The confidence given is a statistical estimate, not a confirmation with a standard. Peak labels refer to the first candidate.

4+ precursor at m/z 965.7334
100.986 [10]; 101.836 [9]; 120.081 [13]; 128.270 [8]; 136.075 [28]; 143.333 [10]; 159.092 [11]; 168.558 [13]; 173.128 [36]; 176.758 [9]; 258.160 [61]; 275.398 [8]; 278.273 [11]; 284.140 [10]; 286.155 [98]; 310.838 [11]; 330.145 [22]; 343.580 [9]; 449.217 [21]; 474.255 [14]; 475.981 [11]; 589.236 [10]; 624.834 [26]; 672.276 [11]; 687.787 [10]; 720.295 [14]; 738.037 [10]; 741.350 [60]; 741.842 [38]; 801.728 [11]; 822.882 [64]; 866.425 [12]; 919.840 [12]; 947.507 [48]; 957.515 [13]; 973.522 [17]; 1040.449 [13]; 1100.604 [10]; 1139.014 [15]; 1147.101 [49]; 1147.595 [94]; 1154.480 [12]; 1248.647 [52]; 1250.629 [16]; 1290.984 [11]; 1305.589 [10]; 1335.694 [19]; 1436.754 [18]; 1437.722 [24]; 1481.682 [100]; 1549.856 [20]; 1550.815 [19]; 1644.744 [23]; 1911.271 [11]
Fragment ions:
| m/z | ion |
|---|---|
| 120.081 | immonium F |
| 136.075 | immonium Y |
| 159.092 | immonium W |
| 173.128 | a(2) |
| 286.155 | y(4)-NH3++ |
| 474.255 | y(7)++ |
| 624.834 | y(10)++ |
| 947.507 | y(7) |
| 973.522 | y(16)++ |
| 1147.101 | y(19)++ |
| 1147.595 | y(19)++ iso1 |
| 1248.647 | y(10) |
| 1335.694 | y(11) |
| 1436.754 | y(12) |
ID: TVPSYPGNTYTDTGLPSYPWILTSPGFPYVYHIR (0.60)

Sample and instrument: The sample was sourced from Homo sapiens. Precursor fragmentation: HCD.